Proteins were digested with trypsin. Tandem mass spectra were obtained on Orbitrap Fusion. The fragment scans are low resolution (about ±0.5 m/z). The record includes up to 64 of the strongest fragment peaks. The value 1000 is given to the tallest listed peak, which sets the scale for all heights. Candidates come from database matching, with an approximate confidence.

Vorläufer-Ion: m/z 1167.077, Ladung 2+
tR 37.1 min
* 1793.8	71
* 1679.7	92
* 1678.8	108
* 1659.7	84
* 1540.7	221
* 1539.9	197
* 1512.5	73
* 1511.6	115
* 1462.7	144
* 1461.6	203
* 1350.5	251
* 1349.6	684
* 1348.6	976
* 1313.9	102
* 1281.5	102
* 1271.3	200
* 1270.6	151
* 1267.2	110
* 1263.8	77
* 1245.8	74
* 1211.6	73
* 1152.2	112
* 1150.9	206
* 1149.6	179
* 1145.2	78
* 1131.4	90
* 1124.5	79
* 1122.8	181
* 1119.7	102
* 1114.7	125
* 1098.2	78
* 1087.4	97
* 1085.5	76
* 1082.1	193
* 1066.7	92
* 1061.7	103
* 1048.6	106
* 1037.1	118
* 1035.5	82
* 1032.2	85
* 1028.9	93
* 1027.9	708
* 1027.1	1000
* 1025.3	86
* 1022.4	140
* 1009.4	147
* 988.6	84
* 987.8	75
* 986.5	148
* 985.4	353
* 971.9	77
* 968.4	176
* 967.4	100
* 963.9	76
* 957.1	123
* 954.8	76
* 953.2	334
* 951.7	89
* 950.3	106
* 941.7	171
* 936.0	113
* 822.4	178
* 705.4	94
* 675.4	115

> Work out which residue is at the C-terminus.
Lysine, written K.

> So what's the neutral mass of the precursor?
Evaluating 2 × (m/z − 1.00728) gives 2332.139 Da.

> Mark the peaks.
675.4 [y6] | 822.4 [y7] | 1035.5 [y9] | 1348.6 [y12] | 1461.6 [y13] | 1678.8 [y15] | 1082.1 [y19^2] | 985.4 [b9] | 1211.6 [b11] | 1511.6 [b14] | 967.4 [b9-H2O] | 968.4 [b9-NH3] | 1281.5 [b12-NH3] | 1270.6 [a12] | 986.5 [b9+i] | 1349.6 [y12+i] | 1462.7 [y13+i] | 1512.5 [b14+i] | 1679.7 [y15+i]

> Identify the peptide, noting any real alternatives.
AVLQENGC(cam)LPESNVFSQAELK 99%

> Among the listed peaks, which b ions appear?
b9, b11 and b14.

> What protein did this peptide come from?
Leucine-rich PPR motif-containing protein, mitochondrial (LRPPRC, F6YN63), residues 494 to 514.